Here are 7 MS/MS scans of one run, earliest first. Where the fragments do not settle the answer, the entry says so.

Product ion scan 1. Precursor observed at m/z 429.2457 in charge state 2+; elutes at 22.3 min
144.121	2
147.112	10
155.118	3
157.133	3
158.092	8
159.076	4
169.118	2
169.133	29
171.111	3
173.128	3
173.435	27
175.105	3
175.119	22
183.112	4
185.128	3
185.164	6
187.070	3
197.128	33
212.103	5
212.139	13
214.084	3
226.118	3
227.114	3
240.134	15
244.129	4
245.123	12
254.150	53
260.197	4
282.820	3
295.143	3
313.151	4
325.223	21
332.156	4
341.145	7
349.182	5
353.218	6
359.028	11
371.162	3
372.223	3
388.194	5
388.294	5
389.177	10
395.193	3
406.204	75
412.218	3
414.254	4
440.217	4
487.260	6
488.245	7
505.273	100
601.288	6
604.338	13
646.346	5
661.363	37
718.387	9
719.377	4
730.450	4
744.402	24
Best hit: [Delta:H(2)C(2)]-LGGVVGSSR
Confidence: 0.90
Fragment ions: 158.09 [y1-NH3]; 169.13 [a2]; 175.12 [y1]; 197.13 [b2]; 226.12 [int VGS-H2O]; 244.13 [int VGS]; 245.12 [y2-NH3]; 254.15 [b3]; 325.22 [a4]; 332.16 [y3-NH3]; 349.18 [y3]; 353.22 [b4]; 388.19 [y4-H2O]; 389.18 [y4-NH3]; 406.20 [y4]; 487.26 [y5-H2O]; 488.25 [y5-NH3]; 505.27 [y5]; 604.34 [y6]; 661.36 [y7]; 718.39 [y8]

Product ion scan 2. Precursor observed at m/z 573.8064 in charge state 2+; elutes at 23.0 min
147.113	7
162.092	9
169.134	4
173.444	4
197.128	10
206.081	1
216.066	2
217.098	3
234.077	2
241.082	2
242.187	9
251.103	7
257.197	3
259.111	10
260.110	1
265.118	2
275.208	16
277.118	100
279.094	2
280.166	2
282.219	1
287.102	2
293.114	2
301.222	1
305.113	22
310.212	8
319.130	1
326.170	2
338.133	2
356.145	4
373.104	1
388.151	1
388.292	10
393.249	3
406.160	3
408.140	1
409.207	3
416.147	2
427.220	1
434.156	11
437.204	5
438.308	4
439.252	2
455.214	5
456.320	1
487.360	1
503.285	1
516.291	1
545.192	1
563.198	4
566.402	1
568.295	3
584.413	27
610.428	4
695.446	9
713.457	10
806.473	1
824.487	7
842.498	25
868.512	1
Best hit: [Delta:H(2)C(2)]-DYEEPVIKK
Confidence: 0.75
Lower-ranked matches: something unlisted (0.25)
Fragment ions: 147.11 [y1]; 169.13 [int PV-CO]; 197.13 [int PV]; 242.19 [int IK]; 257.20 [y2-H2O]; 265.12 [int YE-CO]; 275.21 [y2]; 277.12 [a2]; 287.10 [b2-H2O]; 293.11 [int YE]; 305.11 [b2]; 310.21 [int PVI]; 326.17 [int EPV]; 338.13 [int EEP-H2O]; 356.15 [int EEP]; 388.29 [y3]; 406.16 [a3]; 416.15 [b3-H2O]; 434.16 [b3]; 438.31 [int PVIK]; 439.25 [int EPVI]; 455.21 [int EEPV]; 487.36 [y4]; 503.29 [y8++]; 545.19 [b4-H2O]; 563.20 [b4]; 584.41 [y5]; 695.45 [y6-H2O]; 713.46 [y6]; 824.49 [y7-H2O]; 842.50 [y7]

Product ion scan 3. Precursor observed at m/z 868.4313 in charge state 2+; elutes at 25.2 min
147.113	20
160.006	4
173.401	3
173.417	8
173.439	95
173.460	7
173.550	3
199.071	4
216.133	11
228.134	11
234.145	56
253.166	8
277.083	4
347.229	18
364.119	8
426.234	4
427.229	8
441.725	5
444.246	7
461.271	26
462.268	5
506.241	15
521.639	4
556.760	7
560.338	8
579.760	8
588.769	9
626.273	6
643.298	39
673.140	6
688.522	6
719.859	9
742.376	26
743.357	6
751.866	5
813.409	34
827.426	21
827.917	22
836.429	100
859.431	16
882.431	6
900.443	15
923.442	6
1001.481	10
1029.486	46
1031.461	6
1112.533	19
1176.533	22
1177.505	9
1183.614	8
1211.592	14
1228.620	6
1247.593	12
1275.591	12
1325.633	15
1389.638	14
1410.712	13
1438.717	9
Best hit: [Acetyl]-IRDTDVASEM[Oxidation]VNLSK
Confidence: 0.70
Lower-ranked matches: something unlisted (0.30)
Fragment ions: 147.11 [y1]; 216.13 [y2-H2O]; 228.13 [int NL]; 234.15 [y2]; 277.08 [int EM[Oxidation]]; 347.23 [y3]; 364.12 [int SEM[Oxidation]]; 427.23 [b3]; 441.73 [b8-H2O++]; 444.25 [y4-NH3]; 461.27 [y4]; 506.24 [b9-H2O++]; 560.34 [y5]; 579.76 [b10-H2O++]; 588.77 [b10++]; 626.27 [b5-NH3]; 643.30 [b5]; 742.38 [b6]; 743.36 [b13-NH3++]; 751.87 [b13++]; 813.41 [b7]; 836.43 [y7]; 859.43 [precursor-H2O++]; 882.43 [b8-H2O]; 900.44 [b8]; 923.44 [y8]; 1029.49 [b9]; 1176.53 [b10]; 1211.59 [b11-CH4SO]; 1247.59 [a11]; 1275.59 [b11]; 1325.63 [b12-CH4SO]; 1389.64 [b12]; 1438.72 [b13-CH4SO]

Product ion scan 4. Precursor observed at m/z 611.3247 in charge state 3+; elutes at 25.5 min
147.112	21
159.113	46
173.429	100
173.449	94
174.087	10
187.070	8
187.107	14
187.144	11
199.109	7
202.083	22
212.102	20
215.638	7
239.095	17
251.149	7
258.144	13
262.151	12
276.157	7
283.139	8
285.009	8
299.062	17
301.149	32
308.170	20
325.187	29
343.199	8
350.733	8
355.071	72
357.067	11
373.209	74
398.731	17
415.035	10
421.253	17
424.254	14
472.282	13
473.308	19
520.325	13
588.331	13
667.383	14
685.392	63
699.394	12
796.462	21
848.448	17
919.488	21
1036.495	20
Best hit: IHGIVSN[Deamidated]GGEAPNIVPEK
Confidence: 0.90
Fragment ions: 147.11 [y1]; 187.11 [y3++]; 251.15 [b2]; 258.14 [y2-H2O]; 276.16 [y2]; 283.14 [int APN]; 308.17 [b3]; 325.19 [int PNI]; 373.21 [y3]; 398.73 [y7++]; 421.25 [b4]; 424.25 [int PNIV]; 472.28 [y4]; 520.33 [b5]; 699.39 [y6]; 796.46 [y7]; 1036.50 [b11]

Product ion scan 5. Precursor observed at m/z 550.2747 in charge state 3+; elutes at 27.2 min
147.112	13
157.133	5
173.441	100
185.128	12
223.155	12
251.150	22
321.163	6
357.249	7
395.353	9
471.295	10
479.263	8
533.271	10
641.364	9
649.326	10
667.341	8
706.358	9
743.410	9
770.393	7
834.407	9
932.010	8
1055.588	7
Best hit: HILDTSFESM[Oxidation]NPLK as its M+1 isotope
Confidence: 0.99
Fragment ions: 147.11 [y1]; 223.16 [a2]; 251.15 [b2]; 357.25 [y3]; 471.30 [y4]; 479.26 [b4]; 641.36 [y6-CH4SO]; 649.33 [b6-H2O]; 667.34 [b6]; 834.41 [y7]

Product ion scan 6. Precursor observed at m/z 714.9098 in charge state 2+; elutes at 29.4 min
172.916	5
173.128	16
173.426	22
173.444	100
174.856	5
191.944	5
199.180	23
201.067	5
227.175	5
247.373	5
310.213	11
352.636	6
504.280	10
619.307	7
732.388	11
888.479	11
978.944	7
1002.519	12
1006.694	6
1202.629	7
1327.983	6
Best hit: IITVNGVIN[Deamidated]ASQAK
Confidence: 0.85
Lower-ranked matches: something unlisted (0.15)
Fragment ions: 199.18 [a2]; 227.18 [b2]; 310.21 [b3-H2O]; 504.28 [y5]; 619.31 [y6]; 732.39 [y7]; 888.48 [y9]; 1002.52 [y10]; 1202.63 [y12]

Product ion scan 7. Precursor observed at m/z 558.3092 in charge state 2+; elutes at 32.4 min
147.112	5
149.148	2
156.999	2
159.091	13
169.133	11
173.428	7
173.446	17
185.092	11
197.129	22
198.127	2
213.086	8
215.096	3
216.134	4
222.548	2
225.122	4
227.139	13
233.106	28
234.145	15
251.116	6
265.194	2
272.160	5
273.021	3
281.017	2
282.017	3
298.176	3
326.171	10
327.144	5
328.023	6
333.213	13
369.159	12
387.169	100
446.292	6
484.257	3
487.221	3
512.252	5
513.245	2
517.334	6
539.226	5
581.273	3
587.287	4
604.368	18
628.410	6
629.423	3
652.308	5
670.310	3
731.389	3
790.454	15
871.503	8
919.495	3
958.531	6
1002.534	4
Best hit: [Delta:H(2)C(2)]-LGEWSAIVSK
Confidence: 0.85
Lower-ranked matches: something unlisted (0.15)
Fragment ions: 147.11 [y1]; 159.09 [immonium W]; 169.13 [a2]; 197.13 [b2]; 216.13 [y2-H2O]; 234.15 [y2]; 272.16 [int SAI]; 298.18 [a3]; 326.17 [b3]; 333.21 [y3]; 446.29 [y4]; 484.26 [a4]; 512.25 [b4]; 517.33 [y5]; 581.27 [b5-H2O]; 604.37 [y6]; 652.31 [b6-H2O]; 670.31 [b6]; 790.45 [y7]; 919.50 [y8]

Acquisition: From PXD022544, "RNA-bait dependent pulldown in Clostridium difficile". The sample was prepared from Clostridioides difficile 630. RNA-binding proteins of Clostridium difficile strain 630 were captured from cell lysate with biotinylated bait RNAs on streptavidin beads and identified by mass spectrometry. Bait RNAs coupled to adaptor-biotin streptavidin Dynabeads M-270; lysate applied, washed, eluted with LDS sample buffer; LC-MS/MS on Orbitrap Fusion. Experimental condition: strain: 630; material: cell lysate; extract: RNA-bait pull-down eluate (streptavidin beads). Protein digestion was performed with trypsin. Spectra were recorded on Orbitrap Fusion using HCD fragmentation.